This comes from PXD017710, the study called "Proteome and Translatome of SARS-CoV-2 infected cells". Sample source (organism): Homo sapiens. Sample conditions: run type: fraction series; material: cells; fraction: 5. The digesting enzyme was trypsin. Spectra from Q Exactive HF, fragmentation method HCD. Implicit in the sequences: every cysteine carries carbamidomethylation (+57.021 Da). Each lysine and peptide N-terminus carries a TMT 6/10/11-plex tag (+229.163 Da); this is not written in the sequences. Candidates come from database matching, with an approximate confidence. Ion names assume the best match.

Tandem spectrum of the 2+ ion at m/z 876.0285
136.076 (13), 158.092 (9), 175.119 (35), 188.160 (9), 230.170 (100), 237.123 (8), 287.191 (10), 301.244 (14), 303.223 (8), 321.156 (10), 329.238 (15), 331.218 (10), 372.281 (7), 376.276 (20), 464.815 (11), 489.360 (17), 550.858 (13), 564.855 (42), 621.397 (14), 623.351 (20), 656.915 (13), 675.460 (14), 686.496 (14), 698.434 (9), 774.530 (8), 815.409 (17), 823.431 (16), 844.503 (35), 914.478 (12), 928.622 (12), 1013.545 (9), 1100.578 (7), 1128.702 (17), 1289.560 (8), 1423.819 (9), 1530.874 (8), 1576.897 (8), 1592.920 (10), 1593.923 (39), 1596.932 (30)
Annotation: 230.17 is tag ion, 564.86 is b6(2+), 175.12 is y1, 623.35 is y5, 1128.70 is b6, 823.43 is y7, 329.24 is b1, 686.50 is b2, 301.24 is a1, 621.40 is b7(2+), 656.92 is b8(2+), 136.08 is immonium Y, 928.62 is b4, 321.16 is y2-NH3, 158.09 is y1-NH3, 698.43 is b9-H2O(2+)
Best candidate: VKLEAEIATYR [very high, 99%]
Modified residues: only the fixed ones; Monoisotopic mass: 1750.0395 Da; Mass error: +1.7 ppm; Intensity explained: 52%; Organism: Homo sapiens